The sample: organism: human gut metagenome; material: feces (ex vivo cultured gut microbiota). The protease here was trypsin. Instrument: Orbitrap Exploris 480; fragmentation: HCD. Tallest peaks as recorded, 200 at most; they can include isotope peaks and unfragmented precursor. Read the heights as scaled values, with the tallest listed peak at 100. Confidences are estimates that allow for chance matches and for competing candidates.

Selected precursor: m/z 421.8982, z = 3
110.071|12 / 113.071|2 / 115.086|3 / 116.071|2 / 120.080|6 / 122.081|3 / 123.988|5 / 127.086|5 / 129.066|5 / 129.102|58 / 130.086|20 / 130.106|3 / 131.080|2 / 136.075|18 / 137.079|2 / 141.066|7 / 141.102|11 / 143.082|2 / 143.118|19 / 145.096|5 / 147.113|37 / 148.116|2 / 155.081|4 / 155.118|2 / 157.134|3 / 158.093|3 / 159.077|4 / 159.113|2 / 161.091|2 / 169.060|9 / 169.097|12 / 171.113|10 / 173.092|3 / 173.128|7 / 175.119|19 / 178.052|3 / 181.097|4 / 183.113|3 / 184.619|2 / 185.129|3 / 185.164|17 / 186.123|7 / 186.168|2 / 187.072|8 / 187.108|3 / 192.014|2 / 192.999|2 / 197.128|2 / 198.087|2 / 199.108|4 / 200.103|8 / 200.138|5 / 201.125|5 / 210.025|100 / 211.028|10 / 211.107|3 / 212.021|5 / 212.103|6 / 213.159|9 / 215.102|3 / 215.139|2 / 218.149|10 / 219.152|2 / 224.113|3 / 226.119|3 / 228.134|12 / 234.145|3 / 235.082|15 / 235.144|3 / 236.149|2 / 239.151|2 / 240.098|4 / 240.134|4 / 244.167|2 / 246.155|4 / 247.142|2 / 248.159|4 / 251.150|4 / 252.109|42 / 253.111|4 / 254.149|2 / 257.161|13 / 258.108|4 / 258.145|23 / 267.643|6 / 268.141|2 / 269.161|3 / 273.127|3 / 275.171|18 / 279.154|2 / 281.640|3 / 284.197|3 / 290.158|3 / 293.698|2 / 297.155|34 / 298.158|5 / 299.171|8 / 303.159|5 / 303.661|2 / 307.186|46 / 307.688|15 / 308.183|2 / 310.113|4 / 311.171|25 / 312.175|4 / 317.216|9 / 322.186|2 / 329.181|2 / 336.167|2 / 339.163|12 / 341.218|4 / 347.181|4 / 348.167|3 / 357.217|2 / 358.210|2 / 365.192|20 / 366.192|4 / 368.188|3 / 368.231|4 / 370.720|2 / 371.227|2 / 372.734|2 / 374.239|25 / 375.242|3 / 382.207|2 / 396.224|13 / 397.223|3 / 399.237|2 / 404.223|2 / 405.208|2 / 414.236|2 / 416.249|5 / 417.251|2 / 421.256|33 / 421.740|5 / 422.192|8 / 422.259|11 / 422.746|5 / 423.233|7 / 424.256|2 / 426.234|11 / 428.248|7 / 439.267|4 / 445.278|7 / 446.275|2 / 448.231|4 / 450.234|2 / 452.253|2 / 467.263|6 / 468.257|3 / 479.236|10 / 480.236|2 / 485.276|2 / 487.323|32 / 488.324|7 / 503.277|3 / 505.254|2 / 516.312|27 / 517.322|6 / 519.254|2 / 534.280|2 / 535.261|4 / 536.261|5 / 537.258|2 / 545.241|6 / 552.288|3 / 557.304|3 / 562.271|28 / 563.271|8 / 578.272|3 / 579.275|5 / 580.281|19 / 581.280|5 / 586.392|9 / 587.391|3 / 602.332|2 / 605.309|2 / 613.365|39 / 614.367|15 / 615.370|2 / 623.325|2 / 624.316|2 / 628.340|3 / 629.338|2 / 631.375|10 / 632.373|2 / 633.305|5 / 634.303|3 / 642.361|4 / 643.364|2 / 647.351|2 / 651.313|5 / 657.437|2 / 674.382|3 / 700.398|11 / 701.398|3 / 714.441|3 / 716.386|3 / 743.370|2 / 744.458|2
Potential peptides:
- NHLGGTAPAQVAK - confident
Modified residues: none | Formula: C54H90N18O17 | Precursor error: -0.3 ppm | Share of listed intensity explained: 40% | Backbone bonds with an ion: 10 of 12 | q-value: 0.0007 | Precursor neutral mass: 1262.673 Da | Residues the ladder does not order: N1-H2
Identified fragments: imm H (110.07); y1-H2O+ (129.10); y1-NH3+ (130.09); y1-H2O+ 13C (130.11); y1+ (147.11); y1+ 13C (148.12); y3++ (159.11); y2-H2O+ (200.14); y2-NH3+ (201.13); y2+ (218.15); y2+ 13C (219.15); a2+ (224.11); internal-LGG (228.13); b2-NH3+ (235.08); internal-APA (240.13); b2+ (252.11); b2+ 13C (253.11); b6-H2O++ (281.64); internal-PAQ (297.16); internal-PAQ 13C (298.16); internal-AQV (299.17); y6++ (307.19); y6++ 13C (307.69); y3+ (317.22); internal-LGGT (329.18); b3-H2O+ (347.18); b3-NH3+ (348.17); b3+ (365.19); b3+ 13C (366.19); internal-PAQV (396.22); y4-NH3+ (428.25); y4+ (445.28); internal-PAQVA (467.26); b5+ (479.24); b5+ 13C (480.24); y5+ (516.31); a6+ (552.29); b6-H2O+ (562.27); b6-H2O+ 13C (563.27); b6+ (580.28); b6+ 13C (581.28); y6+ (613.37); y6+ 13C (614.37); y6+ 13C2 (615.37); a7+ (623.33); b7-H2O+ (633.31); b7-H2O+ 13C (634.30); b7+ (651.31)